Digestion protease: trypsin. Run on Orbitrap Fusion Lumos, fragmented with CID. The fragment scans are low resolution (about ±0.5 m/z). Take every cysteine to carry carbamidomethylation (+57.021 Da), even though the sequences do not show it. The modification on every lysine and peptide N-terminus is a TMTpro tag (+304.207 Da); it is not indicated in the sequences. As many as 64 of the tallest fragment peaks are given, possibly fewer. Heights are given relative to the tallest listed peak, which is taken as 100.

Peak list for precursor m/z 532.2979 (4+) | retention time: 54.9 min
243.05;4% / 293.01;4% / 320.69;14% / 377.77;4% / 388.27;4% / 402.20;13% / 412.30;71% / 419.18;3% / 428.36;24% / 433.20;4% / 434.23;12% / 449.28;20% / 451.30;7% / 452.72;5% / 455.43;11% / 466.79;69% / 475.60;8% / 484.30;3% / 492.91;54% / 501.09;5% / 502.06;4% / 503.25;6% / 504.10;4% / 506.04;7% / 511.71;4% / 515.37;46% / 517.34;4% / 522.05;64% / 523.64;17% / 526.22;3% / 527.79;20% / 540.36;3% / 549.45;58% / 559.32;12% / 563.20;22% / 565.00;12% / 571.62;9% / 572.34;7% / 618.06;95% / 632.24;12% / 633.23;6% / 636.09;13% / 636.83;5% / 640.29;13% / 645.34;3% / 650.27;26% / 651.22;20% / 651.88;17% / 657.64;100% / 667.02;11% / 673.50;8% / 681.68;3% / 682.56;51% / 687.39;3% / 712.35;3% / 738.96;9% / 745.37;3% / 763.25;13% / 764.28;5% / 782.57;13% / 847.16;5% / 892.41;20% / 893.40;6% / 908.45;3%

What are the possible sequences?
1. EESLEHLETFKR - very strong

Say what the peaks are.
y7+++ 412.30; y4++ 428.36; b1 434.23; y8+++ 455.43; y5++ or y9+++ 492.91; b6++ 515.37; y10+++ 522.05; precursor-H2O++++ 527.79; y6++ 549.45; b2 563.20; y11+++ 565.00; b7++ 571.62; y7++ 618.06; b3-H2O 632.24; b3-H2O isotope 633.23; b8++ 636.09; b3 650.27; y8++ 682.56; y9++ 738.96; b4-H2O 745.37; b4 763.25; b4 isotope 764.28; y10++ 782.57; y11++ 847.16; b5 892.41; b5 isotope 893.40

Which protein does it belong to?
Myosin-6 (MYH6, P13533), residues 1491 to 1502; number of other genes with the same peptide: 1.

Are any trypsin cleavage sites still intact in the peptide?
1, located after K11.

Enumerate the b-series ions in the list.
b1, b2, b3, b4, b5, b6, b7 and b8.